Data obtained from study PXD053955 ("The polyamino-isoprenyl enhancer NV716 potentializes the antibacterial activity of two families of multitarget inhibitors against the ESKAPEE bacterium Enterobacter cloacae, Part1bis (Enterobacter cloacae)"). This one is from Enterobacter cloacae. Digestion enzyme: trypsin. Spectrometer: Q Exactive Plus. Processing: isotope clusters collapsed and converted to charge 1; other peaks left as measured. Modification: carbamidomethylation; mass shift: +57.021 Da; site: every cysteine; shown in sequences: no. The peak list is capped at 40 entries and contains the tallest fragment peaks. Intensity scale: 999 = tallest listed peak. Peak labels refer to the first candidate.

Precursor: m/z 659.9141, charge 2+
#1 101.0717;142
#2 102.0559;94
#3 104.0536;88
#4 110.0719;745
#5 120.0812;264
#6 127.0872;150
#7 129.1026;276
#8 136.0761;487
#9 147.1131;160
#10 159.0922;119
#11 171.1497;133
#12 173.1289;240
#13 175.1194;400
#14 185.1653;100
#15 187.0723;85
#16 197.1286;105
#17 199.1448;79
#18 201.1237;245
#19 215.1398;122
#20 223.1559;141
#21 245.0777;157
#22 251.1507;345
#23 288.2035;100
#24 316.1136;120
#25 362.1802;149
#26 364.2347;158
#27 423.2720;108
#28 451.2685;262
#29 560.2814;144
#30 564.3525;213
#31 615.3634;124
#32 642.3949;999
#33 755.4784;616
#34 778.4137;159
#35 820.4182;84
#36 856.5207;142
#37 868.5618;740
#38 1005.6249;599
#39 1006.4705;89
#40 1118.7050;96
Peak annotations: 175.1194 = y1 +R; 288.2035 = y2 +L; 642.3949 = y6; 755.4784 = y7 +I; 868.5618 = y8 +L; 1005.6249 = y9 +H; 1118.7050 = y10 +L; 201.1237 = b2 +TV; 451.2685 = b4 +LH; 564.3525 = b5 +L; 173.1289 = a2; 423.2720 = a4; 223.1559 = internal-LH-28; 251.1507 = internal-LH; 364.2347 = internal-LHL; 110.0719 = immonium H
Call: TVLHLIPSGILR
How sure: very high, 99%
Modifications: none | Molecular formula: C61H107N17O15 | Precursor mass error: +0.3 ppm | Explained intensity: 63% | Bonds covered: 7 of 11 | Source protein: Adenylosuccinate synthetase (purA, A0A144JD77) | Species: Enterobacter cloacae